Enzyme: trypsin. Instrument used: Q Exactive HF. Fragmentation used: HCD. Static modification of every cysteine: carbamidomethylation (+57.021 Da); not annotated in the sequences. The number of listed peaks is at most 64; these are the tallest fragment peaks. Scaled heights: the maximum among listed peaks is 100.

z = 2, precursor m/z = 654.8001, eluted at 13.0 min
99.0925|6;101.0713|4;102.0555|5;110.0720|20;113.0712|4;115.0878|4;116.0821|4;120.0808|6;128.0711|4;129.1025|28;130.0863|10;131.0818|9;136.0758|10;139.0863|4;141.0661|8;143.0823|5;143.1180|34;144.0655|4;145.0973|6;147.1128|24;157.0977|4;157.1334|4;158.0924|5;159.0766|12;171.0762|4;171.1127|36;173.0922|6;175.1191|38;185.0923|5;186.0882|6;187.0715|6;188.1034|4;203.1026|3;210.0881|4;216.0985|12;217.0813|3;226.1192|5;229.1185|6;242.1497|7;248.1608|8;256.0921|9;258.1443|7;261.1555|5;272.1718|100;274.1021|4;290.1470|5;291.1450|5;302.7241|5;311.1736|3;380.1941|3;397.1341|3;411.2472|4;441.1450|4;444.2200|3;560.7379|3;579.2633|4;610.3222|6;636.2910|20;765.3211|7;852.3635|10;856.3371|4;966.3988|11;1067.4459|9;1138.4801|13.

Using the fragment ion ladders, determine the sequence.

The precursor has m/z 654.8001 and charge 2+, which gives a neutral mass of 1307.586 Da.

We read the y series from the C-terminus, starting from water plus a proton (19.018):
y1 147.1128: +128.0950 = K
y2 248.1608: +101.0480 = T
y(n) 579.2633: +331.1025 = a gap of unknown composition
y(n) 636.2910: +57.0277 = G
y(n) 765.3211: +129.0301 = E
y(n) 852.3635: +87.0424 = S
y(n) 966.3988: +114.0353 = N
y(n) 1067.4459: +101.0471 = T
y(n) 1138.4801: +71.0342 = A
Going from the last y ion to the whole peptide (MH+): 170.11 = a gap (could be A + V, or G + L/I, in either order)

b series, N-terminal end first, starting from the mass of a proton (1.007):
b2 171.1127: +170.1054 = a gap (could be A + V, or G + L/I, in either order)
b3 242.1497: +71.0370 = A

What the steps support is <170.1054>ATNSEG<331.1025>TK; they leave the rest open.

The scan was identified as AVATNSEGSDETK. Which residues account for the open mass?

- AV: calculated 170.106, observed 170.1054
- SDE: calculated 331.102, observed 331.1025
Whole peptide: calculated 1307.584 Da, measured 1307.586.

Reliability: very strong
Fragment matches:
* 102.0555 = E immonium
* 129.1025 = y1-H2O
* 130.0863 = y1-NH3
* 143.1180 = a2
* 147.1128 = y1
* 171.1127 = b2
* 242.1497 = b3
* 248.1608 = y2
* 256.0921 = int SEG-H2O
* 274.1021 = int SEG
* 560.7379 = y11-H2O++
* 579.2633 = y5
* 636.2910 = y6
* 765.3211 = y7
* 852.3635 = y8
* 966.3988 = y9
* 1067.4459 = y10
* 1138.4801 = y11